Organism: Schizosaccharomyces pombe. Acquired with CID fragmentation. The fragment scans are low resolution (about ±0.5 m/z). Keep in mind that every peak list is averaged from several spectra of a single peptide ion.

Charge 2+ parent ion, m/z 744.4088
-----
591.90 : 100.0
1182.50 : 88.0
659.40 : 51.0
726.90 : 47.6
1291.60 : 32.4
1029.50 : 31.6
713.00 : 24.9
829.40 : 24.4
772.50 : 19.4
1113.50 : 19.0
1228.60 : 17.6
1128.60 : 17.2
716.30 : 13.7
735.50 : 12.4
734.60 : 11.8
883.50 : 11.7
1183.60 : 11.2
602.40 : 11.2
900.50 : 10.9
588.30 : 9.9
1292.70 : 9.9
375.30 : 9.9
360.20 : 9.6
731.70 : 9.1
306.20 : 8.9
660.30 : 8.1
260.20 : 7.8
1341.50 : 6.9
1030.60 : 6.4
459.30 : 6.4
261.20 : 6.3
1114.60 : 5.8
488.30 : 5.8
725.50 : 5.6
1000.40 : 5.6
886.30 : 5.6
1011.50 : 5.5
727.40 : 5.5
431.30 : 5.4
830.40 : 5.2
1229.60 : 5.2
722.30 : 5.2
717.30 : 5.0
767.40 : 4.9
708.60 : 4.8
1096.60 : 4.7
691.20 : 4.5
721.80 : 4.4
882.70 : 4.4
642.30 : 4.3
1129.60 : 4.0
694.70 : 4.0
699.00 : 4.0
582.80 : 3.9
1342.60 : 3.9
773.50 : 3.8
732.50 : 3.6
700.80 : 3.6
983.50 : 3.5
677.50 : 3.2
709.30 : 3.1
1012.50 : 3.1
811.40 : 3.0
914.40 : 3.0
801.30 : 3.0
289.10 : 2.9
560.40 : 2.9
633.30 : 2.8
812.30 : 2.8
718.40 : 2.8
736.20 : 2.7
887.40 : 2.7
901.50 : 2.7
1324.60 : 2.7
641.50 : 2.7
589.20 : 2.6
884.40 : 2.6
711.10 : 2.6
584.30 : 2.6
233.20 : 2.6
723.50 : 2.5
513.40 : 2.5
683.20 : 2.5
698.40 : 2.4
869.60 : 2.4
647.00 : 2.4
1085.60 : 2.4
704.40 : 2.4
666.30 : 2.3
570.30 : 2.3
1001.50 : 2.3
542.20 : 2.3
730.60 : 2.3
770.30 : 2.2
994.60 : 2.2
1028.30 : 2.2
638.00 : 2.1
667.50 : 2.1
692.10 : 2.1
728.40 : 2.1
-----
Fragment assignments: 260.20 y2, 375.30 y3, 488.30 y4, 602.40 y5, 659.40 y6, 772.50 y7, 900.50 y8, 1029.50 y9, 1128.60 y10, 1291.60 y11, 360.20 b3, 459.30 b4, 588.30 b5, 716.30 b6, 829.40 b7, 1000.40 b9, 1113.50 b10, 1228.60 b11, 584.30 y5-H2O, 642.30 y6-NH3, 883.50 y8-NH3, 1011.50 y9-H2O, 570.30 b5-H2O, 698.40 b6-H2O, 811.40 b7-H2O, 983.50 b9-NH3, 1096.60 b10-NH3, 1324.60 b12-NH3, 431.30 a4, 1085.60 a10, 735.50 prec-H2O²⁺, 589.20 b5 M+1, 660.30 y6 M+1, 717.30 b6 M+1, 773.50 y7 M+1, 830.40 b7 M+1, 884.40 y8-NH3 M+1, 901.50 y8 M+1, 1001.50 b9 M+1, 1030.60 y9 M+1, 1114.60 b10 M+1, 1129.60 y10 M+1, 1229.60 b11 M+1, 1292.70 y11 M+1
Match: PVYVEQLGNIDLK
How sure: 99%
Other candidates: nothing close
Modified residues: none | Chemical formula: C68H110N16O21 | Cleavages seen: 10 of 12 | Protein's organism: Schizosaccharomyces pombe | Stretches of unproven order: P1-V2, L12-K13